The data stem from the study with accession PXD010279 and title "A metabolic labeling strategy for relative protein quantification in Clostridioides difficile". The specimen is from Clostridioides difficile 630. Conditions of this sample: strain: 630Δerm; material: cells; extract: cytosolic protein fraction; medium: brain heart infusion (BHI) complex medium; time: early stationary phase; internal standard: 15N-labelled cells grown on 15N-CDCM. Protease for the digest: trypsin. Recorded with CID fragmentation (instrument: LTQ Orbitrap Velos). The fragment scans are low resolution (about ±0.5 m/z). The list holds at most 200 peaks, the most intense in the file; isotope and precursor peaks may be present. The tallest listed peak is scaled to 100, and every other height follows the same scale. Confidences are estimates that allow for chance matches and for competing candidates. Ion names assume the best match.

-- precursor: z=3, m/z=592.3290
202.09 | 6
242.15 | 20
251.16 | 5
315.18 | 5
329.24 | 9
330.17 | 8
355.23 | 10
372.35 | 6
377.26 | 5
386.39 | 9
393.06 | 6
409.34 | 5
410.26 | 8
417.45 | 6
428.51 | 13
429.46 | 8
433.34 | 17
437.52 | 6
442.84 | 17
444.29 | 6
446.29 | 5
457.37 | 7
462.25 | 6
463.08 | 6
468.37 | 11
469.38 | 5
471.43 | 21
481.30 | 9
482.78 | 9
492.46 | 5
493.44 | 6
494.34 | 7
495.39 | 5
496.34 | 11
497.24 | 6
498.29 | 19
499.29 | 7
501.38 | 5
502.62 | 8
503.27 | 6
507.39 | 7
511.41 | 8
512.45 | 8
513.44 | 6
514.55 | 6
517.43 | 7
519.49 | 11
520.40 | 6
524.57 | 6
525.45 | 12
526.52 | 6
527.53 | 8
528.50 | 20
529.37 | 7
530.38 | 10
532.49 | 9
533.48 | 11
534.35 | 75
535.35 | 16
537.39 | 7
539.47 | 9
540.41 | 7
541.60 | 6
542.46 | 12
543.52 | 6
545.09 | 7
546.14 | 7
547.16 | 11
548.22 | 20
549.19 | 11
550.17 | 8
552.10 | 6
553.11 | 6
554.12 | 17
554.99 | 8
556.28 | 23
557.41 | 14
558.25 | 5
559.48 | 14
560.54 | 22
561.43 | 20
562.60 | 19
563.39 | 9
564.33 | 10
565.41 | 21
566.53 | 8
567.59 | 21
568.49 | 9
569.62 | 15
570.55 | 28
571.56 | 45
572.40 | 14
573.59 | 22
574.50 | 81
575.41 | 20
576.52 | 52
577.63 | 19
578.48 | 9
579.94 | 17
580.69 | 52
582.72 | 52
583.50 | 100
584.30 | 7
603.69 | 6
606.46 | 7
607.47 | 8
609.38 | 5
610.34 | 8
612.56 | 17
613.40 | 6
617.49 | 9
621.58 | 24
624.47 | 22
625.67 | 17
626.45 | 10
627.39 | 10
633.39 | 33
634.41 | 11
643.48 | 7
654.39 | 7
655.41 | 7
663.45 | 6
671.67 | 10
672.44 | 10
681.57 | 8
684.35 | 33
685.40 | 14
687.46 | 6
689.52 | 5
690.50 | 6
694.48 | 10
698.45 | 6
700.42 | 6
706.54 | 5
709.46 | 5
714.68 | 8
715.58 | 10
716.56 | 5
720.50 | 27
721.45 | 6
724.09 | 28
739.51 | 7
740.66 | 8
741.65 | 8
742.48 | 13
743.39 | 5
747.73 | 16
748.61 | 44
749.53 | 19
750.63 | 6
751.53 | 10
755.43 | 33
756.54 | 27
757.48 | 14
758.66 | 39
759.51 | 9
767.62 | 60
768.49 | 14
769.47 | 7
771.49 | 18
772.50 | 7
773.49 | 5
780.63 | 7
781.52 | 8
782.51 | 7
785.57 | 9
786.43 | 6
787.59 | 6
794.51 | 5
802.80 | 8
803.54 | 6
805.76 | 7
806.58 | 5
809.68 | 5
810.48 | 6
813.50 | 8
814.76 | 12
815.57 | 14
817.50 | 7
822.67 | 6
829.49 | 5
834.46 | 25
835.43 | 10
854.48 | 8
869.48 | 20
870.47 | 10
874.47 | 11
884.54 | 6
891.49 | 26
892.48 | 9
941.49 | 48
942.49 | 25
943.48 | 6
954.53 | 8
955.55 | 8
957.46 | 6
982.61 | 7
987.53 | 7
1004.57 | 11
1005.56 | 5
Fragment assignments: 242.15 = b2, 329.24 = b3, 386.39 = b7^2+, 433.34 = y4, 442.84 = b8^2+, 471.43 = b9^2+, 525.45 = b5, 528.50 = b10^2+, 534.35 = y5, 535.35 = y5 isotope, 576.52 = y11^2+, 621.58 = b12^2+, 624.47 = b6, 633.39 = y6, 634.41 = y6 isotope, 720.50 = y7, 721.45 = y7 isotope, 724.09 = y14^2+, 767.62 = y15^2+, 771.49 = b7, 772.50 = b7 isotope, 834.46 = y8, 835.43 = y8 isotope, 884.54 = b8, 891.49 = y9, 892.48 = y9 isotope, 941.49 = b9, 942.49 = b9 isotope, 1004.57 = y10, 1005.56 = y10 isotope
Peptide: LKSPVVM[Oxidation]LGNSVTSAQK 99%
Share of listed intensity explained: 25% | Bonds covered: 11 of 16 | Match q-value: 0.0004 | Residues whose order the peaks leave open: L1-K2, P4-V5, S14-K17